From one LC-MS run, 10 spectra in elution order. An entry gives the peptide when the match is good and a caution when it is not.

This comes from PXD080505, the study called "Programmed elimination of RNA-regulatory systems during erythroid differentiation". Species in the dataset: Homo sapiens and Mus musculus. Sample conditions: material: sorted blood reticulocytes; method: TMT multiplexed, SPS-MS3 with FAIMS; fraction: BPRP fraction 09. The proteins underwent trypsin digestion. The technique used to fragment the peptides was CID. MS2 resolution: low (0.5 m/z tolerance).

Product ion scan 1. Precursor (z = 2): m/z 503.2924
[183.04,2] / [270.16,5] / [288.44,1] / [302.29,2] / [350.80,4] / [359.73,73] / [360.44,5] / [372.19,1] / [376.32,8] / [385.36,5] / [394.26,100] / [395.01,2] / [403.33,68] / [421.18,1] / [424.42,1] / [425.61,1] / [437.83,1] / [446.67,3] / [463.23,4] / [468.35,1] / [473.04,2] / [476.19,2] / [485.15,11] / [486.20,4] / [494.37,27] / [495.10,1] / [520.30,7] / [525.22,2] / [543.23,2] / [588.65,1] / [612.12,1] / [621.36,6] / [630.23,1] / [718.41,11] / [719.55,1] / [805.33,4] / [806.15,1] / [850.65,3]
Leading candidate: ISSPTGSK[TMT6plex] (0.99)
Modifications: a TMT 6/10/11-plex tag on K8
Calculated monoisotopic mass: 1004.5705 Da
Bonds covered: 7 of 7
Order not fixed by the main ion series: none
Fragment ions: 376.32 y1 +K[TMT6plex], 463.23 y2 +S, 520.30 y3 +G, 621.36 y4 +T, 718.41 y5 +P, 359.73 y5++, 805.33 y6 +S, 403.33 y6++, 446.67 y7++ +S, 385.36 b4, 486.20 b5 +T, 543.23 b6 +G, 302.29 y4-H2O++, 350.80 y5-H2O++, 394.26 y6-H2O++, 183.04 b2-H2O, 270.16 b3-H2O, 494.37 precursor-H2O++, 719.55 y5 isotope, 806.15 y6 isotope

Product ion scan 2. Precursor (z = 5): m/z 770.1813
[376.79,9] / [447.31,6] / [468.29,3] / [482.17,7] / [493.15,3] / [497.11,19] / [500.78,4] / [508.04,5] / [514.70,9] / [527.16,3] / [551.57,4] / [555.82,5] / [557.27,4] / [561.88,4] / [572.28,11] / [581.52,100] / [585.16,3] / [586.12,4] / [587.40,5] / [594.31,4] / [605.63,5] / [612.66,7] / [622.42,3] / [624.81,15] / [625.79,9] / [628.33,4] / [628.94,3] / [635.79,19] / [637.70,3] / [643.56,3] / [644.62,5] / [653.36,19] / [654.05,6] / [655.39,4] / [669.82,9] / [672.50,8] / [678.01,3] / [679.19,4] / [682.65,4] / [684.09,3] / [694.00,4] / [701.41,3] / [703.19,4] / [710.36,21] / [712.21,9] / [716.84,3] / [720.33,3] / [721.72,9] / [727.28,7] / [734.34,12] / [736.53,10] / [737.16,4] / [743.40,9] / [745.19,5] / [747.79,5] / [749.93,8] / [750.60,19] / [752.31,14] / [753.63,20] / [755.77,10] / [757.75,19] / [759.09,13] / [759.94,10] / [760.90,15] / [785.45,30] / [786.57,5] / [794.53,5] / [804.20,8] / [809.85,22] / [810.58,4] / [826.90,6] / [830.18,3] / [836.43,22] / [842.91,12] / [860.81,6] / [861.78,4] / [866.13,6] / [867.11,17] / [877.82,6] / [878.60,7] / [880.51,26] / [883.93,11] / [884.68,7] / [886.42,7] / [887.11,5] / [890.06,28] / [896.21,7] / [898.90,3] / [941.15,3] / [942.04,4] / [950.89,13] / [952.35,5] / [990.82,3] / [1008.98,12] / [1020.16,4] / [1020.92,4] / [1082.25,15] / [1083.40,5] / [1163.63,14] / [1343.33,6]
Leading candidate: [TMT6plex]-NRPETSLNQSNVTTEDM[Oxidation]YTNGSPAPGSPAHAK[TMT6plex] selected as M+1 (0.50); else [TMT6plex]-N[Deamidated]RPETSLNQSNVTTEDM[Oxidation]YTNGSPAPGSPAHAK[TMT6plex] (0.40)
The 1 Da shift has two readings: isotope or deamidation.
Fragment ions (first sequence): 447.31 y2 +AK[TMT6plex], 655.39 y4 +AH, 752.31 y5 +P, 376.79 y5++, 581.52 y10++, 624.81 y11++ +S, 653.36 y12++ +G, 710.36 y13++ +N, 760.90 y14++ +T, 785.45 b12++, 950.89 b15++ +TTE, 1008.98 b16++ +D, 1082.25 b17++ +M[Oxidation], 1163.63 b18++ +Y

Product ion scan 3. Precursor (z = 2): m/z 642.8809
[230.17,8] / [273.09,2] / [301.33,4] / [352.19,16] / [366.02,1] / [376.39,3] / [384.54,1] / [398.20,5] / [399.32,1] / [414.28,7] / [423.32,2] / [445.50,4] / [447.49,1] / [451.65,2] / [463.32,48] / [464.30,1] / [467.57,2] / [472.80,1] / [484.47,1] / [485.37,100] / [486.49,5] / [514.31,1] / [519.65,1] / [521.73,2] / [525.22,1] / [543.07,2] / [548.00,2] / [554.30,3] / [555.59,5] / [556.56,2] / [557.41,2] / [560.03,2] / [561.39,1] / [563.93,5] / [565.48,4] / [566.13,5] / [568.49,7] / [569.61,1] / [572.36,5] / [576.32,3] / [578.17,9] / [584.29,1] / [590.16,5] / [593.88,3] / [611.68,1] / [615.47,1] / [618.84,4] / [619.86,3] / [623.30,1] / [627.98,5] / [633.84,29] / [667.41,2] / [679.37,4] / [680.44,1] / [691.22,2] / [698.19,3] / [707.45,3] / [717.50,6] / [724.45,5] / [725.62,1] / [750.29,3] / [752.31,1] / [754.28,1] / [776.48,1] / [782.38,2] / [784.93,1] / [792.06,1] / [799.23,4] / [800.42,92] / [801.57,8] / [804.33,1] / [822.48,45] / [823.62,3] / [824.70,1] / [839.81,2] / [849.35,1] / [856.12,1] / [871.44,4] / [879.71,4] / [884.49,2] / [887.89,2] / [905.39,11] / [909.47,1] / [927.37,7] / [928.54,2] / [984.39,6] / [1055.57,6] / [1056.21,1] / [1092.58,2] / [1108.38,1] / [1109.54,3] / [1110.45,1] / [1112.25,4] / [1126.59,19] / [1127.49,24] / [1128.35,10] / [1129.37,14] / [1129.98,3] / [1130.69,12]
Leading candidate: no confident match

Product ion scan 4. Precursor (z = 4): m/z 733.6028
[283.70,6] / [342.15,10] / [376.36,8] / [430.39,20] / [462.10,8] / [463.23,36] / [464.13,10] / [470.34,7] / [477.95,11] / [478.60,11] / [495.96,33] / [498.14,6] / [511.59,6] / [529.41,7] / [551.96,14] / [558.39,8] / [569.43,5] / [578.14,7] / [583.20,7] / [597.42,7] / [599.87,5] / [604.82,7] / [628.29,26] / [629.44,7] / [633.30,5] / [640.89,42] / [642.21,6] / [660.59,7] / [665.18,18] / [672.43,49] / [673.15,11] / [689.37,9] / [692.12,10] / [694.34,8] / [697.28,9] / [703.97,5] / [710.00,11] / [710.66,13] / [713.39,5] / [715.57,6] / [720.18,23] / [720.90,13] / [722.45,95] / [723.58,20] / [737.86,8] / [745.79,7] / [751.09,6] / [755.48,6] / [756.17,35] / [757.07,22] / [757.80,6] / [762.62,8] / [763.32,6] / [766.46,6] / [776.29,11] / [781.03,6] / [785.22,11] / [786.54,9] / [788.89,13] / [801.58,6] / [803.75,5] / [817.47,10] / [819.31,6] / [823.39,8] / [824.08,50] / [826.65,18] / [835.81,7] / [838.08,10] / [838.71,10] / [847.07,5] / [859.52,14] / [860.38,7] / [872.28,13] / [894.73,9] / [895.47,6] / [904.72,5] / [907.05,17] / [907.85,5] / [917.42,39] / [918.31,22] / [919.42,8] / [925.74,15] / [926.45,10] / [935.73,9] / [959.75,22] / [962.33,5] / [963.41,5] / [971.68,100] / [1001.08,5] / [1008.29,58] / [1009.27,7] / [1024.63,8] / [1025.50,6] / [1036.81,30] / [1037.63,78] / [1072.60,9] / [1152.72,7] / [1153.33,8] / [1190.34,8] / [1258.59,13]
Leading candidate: unidentified

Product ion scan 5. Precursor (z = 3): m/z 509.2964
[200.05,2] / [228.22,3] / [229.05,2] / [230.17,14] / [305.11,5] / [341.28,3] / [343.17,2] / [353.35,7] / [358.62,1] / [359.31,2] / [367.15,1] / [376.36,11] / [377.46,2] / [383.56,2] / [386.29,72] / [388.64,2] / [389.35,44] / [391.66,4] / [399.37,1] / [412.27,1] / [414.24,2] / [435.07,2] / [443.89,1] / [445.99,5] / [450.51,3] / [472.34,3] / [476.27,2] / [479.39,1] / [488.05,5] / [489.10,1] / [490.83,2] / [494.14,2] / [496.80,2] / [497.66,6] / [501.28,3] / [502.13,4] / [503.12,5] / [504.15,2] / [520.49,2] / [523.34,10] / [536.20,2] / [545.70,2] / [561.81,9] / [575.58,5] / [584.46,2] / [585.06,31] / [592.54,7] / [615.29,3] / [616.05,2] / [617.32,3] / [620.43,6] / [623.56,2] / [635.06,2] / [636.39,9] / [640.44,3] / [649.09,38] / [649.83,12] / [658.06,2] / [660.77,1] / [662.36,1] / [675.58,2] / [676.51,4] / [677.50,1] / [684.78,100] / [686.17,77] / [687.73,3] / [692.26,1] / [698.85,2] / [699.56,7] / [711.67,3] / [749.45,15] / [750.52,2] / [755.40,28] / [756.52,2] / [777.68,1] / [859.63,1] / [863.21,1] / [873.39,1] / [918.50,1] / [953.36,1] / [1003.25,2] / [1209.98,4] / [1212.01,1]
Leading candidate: [TMT6plex]-GAPNADLIFK[TMT6plex] and a sodium ion in place of a proton (+21.982 Da), position not fixed by the fragments (0.40)
Fragment ions: 376.36 y1 +K[TMT6plex], 523.34 y2 +F, 636.39 y3 +I, 749.45 y4 +L, 536.20 y7++ +NAD[Cation:Na], 585.06 y8++ +P, 620.43 y9++ +A, 640.44 b5, 389.35 b6++ +D[Cation:Na], 445.99 b7++ +L, 359.31 y1-NH3, 377.46 y1 isotope, 750.52 y4 isotope

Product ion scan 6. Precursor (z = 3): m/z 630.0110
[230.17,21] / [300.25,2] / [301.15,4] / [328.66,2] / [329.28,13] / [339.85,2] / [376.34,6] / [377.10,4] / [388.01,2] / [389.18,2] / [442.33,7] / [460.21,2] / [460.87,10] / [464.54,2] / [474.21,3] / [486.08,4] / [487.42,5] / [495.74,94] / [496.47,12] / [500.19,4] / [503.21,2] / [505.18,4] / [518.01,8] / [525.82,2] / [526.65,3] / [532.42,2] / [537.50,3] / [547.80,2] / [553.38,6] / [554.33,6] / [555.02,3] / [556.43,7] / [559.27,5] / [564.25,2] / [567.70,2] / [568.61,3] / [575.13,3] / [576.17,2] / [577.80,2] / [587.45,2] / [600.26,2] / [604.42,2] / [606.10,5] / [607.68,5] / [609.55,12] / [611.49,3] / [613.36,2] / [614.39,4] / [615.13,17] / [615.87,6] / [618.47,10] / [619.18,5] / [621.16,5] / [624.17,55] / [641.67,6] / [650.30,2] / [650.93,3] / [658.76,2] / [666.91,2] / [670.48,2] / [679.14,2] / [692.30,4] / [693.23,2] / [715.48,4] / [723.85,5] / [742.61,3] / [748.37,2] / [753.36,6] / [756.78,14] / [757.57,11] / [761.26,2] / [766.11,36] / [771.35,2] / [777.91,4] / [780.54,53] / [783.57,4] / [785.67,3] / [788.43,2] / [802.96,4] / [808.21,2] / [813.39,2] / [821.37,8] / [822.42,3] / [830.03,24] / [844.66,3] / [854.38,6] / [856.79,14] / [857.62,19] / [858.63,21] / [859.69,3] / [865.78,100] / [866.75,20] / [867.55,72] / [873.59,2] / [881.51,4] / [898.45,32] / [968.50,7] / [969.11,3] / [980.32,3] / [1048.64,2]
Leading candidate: [TMT6plex]-VINLNDNTFTEK[TMT6plex] + a sodium ion in place of a proton (+21.982 Da) (site open) (0.90)
Fragment ions: 376.34 y1 +K[TMT6plex], 753.36 y4 +FTE, 854.38 y5 +T, 968.50 y6 +N, 553.38 y7++ +D[Cation:Na], 723.85 y10++ +NLN, 780.54 y11++ +I, 329.28 b1 +[TMT6plex]-V, 442.33 b2 +I, 556.43 b3 +N, 783.57 b5 +LN, 460.87 b6++ +D[Cation:Na], 518.01 b7++ +N, 756.78 b11++, 624.17 precursor-H2O+++

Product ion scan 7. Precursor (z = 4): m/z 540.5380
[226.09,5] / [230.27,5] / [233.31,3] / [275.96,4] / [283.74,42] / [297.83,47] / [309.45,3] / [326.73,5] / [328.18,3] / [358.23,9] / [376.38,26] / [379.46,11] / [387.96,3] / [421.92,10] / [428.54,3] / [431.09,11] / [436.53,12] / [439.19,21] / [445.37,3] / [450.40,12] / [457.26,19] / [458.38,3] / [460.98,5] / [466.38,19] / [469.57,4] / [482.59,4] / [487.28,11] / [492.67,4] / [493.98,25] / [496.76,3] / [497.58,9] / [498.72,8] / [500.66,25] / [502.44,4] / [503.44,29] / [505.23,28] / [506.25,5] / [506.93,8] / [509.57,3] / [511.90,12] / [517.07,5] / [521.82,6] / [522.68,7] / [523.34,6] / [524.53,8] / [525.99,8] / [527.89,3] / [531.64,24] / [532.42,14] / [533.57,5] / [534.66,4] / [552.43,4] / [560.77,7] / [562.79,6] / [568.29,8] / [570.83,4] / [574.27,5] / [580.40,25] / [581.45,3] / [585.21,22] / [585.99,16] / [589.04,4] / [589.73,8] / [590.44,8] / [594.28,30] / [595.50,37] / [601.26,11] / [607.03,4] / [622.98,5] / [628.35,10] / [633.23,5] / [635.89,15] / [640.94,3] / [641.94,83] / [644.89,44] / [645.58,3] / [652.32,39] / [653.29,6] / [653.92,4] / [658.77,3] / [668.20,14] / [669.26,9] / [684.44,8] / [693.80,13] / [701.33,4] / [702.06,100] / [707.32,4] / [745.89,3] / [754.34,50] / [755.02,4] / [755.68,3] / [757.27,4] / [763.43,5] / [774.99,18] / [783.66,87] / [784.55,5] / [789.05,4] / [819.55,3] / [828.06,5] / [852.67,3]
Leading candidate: no peptide assigned

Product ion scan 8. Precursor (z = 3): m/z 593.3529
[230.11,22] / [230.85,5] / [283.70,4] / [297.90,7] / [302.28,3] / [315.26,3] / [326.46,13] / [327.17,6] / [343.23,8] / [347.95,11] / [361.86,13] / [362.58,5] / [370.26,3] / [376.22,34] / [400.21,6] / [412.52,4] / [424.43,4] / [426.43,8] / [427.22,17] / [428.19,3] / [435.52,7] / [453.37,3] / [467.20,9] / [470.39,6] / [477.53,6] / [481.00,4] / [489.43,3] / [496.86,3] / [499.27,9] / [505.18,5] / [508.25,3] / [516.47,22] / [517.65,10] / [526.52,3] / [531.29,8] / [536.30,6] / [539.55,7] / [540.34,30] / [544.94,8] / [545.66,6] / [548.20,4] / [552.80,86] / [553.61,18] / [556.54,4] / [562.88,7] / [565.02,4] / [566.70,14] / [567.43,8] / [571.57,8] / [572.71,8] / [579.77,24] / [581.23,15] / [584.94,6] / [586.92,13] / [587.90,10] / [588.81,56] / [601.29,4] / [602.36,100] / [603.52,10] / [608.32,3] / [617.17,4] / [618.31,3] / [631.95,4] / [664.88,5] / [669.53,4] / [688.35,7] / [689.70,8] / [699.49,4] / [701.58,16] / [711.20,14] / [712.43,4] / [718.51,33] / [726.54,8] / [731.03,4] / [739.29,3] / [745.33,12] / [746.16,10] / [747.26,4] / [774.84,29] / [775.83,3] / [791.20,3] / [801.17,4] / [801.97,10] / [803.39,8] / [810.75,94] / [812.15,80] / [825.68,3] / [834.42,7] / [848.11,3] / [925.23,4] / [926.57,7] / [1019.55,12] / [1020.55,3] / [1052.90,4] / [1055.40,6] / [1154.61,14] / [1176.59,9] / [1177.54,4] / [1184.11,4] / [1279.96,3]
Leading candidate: [TMT6plex]-LGVQVVITDPEK[TMT6plex], carrying a sodium ion in place of a proton (+21.982 Da) at an undetermined site (0.90)
Fragment ions: 376.22 y1 +K[TMT6plex], 505.18 y2 +E, 602.36 y3 +P, 739.29 y4 +D[Cation:Na], 689.70 y10++, 718.51 y11++ +G, 343.23 b1 +[TMT6plex]-L, 400.21 b2 +G, 499.27 b3 +V, 726.54 b5 +QV, 825.68 b6 +V, 1176.59 b9 +ITD[Cation:Na], 588.81 b9++, 567.43 y8-H2O++, 579.77 b9-H2O++, 315.26 a1, 603.52 y3 isotope, 1177.54 b9 isotope

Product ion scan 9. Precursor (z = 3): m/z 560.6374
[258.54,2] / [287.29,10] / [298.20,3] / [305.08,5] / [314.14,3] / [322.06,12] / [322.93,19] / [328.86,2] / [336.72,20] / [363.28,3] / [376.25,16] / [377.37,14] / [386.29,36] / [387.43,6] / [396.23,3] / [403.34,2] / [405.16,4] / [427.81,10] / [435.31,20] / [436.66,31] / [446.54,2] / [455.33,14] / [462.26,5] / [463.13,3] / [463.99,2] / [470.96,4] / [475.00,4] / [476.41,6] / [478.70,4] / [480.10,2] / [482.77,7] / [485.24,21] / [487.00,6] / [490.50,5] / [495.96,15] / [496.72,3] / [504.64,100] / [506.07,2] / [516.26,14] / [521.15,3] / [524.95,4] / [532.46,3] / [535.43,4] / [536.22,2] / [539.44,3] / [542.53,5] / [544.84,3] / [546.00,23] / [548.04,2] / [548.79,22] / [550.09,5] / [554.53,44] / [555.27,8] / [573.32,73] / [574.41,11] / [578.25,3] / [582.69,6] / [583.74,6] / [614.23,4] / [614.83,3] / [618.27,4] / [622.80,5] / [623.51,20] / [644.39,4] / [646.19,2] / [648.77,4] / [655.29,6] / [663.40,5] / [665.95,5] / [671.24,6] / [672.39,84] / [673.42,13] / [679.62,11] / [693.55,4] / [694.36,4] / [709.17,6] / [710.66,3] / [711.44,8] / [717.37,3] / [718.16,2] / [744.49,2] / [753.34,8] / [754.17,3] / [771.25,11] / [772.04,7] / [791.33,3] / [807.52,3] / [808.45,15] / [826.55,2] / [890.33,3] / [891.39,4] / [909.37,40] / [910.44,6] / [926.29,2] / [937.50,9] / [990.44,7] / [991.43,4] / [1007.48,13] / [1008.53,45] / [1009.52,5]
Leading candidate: [TMT6plex]-GTQGVVTN[Ammonia-loss]FEIFR (0.75)
Fragment ions: 322.06 y2 +FR, 435.31 y3 +I, 711.44 y5 +FE, 808.45 y6 +N[Ammonia-loss], 909.37 y7 +T, 455.33 y7++, 1008.53 y8 +V, 504.64 y8++, 554.53 y9++ +V, 287.29 b1 +[TMT6plex]-G, 516.26 b3 +TQ, 573.32 b4 +G, 672.39 b5 +V, 336.72 b5++, 386.29 b6++ +V, 436.66 b7++ +T, 485.24 b8++ +N[Ammonia-loss], 623.51 b10++ +FE, 495.96 y8-H2O++, 427.81 b7-H2O++, 574.41 b4 isotope, 673.42 b5 isotope, 910.44 y7 isotope, 1009.52 y8 isotope

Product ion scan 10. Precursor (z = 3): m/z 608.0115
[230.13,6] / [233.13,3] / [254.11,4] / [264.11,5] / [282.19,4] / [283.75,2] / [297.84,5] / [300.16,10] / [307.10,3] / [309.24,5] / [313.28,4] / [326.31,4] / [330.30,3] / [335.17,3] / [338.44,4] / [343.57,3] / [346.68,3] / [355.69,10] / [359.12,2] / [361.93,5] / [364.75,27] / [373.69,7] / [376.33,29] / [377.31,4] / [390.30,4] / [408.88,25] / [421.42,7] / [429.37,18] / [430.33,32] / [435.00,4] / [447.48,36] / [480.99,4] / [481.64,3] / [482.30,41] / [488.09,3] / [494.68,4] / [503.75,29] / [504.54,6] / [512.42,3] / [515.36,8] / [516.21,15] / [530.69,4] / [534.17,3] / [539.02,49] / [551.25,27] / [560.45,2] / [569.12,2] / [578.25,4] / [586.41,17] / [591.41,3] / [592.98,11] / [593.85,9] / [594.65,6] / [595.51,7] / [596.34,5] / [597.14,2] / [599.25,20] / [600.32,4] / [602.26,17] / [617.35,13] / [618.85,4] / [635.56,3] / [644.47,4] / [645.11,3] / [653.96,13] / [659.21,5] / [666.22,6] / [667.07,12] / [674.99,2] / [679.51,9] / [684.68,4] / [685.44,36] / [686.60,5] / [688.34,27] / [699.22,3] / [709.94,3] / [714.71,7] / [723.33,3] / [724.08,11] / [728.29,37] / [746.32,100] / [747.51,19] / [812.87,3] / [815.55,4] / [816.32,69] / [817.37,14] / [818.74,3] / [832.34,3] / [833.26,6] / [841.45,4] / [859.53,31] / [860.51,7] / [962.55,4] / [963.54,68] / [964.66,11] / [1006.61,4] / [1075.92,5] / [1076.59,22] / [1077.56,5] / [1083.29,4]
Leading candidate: unknown